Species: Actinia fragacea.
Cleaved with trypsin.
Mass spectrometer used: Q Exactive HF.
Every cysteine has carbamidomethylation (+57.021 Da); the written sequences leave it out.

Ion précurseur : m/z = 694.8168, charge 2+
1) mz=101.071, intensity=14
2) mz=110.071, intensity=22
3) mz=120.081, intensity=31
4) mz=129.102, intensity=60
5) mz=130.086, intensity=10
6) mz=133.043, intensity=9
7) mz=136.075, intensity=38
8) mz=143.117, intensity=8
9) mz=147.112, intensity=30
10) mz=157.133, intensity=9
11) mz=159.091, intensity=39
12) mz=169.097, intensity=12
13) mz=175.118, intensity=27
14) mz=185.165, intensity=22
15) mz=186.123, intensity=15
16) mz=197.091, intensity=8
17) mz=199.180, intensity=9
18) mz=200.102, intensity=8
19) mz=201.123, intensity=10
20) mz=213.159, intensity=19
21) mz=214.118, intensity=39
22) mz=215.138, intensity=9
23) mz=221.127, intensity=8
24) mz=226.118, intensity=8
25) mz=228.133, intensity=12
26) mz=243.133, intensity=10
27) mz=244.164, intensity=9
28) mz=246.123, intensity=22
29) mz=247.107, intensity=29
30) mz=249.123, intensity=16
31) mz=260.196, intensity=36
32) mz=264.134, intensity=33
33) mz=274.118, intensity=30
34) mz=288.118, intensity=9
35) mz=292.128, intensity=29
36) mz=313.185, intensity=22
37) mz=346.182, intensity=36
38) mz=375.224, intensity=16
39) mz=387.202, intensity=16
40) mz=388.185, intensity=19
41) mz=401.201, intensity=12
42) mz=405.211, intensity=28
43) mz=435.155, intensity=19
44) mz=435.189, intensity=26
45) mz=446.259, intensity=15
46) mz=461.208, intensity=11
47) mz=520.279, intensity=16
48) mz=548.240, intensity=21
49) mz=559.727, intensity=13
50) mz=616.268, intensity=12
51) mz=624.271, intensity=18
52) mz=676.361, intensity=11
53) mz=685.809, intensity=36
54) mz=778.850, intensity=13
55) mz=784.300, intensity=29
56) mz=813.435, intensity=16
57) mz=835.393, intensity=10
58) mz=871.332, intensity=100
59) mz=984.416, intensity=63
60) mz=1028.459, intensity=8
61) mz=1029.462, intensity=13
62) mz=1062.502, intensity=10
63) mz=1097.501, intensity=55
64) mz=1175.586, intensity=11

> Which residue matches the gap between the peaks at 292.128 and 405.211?
Spacing 113.083 -> leucine or isoleucine (L/I), residue mass 113.084.

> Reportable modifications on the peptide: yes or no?
The answer is no.

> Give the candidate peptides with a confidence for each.
QYLLSCYDNGR (very strong)

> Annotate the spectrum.
175.118 [y1], 346.182 [y3], 461.208 [y4], 624.271 [y5], 784.300 [y6], 871.332 [y7], 984.416 [y8], 1097.501 [y9], 292.128 [b2], 405.211 [b3], 274.118 [b2-18], 387.202 [b3-18], 388.185 [b3-17], 101.071 [a1], 264.134 [a2], 685.809 [parent-18^2], 201.123 [internal LS], 133.043 [imm C(cam)], 136.075 [imm Y]